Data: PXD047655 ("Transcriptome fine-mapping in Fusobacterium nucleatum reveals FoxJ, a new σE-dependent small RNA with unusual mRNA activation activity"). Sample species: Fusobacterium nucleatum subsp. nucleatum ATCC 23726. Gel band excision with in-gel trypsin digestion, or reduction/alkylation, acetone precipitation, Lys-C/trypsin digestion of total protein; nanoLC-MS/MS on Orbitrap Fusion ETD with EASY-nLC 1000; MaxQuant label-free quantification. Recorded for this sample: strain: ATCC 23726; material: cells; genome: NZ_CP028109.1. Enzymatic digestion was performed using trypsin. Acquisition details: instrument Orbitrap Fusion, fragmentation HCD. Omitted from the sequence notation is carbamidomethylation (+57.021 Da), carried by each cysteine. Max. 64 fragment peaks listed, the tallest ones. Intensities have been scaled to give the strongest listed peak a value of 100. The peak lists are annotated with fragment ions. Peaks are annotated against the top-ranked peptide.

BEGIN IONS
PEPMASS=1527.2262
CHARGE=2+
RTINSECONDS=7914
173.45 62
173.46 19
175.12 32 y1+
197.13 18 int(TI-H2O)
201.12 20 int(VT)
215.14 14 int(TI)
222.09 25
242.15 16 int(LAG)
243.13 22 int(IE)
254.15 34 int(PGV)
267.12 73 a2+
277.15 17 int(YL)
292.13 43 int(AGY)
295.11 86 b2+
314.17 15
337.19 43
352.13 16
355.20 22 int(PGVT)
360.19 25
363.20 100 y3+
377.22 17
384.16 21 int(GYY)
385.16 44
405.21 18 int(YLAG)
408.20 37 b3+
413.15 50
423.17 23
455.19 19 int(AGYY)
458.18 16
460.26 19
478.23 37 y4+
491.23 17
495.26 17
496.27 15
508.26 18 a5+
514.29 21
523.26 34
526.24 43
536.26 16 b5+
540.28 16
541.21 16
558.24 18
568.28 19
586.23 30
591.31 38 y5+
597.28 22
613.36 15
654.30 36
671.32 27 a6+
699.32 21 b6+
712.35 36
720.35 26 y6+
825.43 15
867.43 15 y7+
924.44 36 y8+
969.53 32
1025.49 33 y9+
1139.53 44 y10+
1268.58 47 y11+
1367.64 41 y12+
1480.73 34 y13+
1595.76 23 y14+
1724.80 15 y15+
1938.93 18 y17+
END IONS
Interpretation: MYLAGYYPGVTIEDIVENTGFEIDTSR
Chance of being right: 99%
Runners-up: -
Error: +0.1 ppm
Intensity explained: 58%
Bond coverage: 19 of 26
Source protein: Glutaconate CoA-transferase subunit B (gctB, D5RC24)
Location: 209-235
Protein's organism: Fusobacterium nucleatum
Neutral mass: 3052.438 Da